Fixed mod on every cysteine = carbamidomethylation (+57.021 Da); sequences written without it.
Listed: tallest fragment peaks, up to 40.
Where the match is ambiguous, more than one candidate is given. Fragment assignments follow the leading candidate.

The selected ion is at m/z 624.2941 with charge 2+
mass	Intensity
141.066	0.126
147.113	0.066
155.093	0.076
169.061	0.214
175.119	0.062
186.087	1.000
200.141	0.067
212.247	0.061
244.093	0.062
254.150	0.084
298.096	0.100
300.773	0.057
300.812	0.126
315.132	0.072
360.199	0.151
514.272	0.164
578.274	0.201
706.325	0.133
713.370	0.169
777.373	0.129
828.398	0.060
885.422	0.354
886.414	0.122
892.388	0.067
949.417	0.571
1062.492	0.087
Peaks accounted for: 175.119 y1 +R; 360.199 y3 +GQ; 578.274 y5 +AM(+15.99); 706.325 y6 +Q; 777.373 y7 +A; 892.388 y8 +D; 949.417 y9 +G; 1062.492 y10 +I; 186.087 b2 +AN; 514.272 y5-CH4SO; 713.370 y7-CH4SO; 828.398 y8-CH4SO; 885.422 y9-CH4SO; 169.061 b2-NH3; 244.093 int. GDA
Likeliest peptide: ANIGDAQAM(+15.99)GQR
Confidence in the match: 99%
Modifications: oxidation on M9 | Monoisotopic mass: 1246.5724 Da | Error: +1.0 ppm | Share of listed intensity explained: 78% | Bond coverage: 8 of 11 | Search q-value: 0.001 | From protein: Alanine aminotransferase 1 (Gpt, P25409) | Residues the ladder does not order: A1-N2, A8-M9, G10-Q11

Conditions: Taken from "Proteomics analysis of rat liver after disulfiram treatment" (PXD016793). The biological source of the sample is Rattus norvegicus. The sample: strain: Sprague-Dawley; material: liver; treatment: disulfiram; dose: 100 mg/kg body weight; medium: standard diet; time: 12 weeks. Enzymatic digestion was performed using trypsin. Mass spectrometer Q Exactive, fragmentation HCD.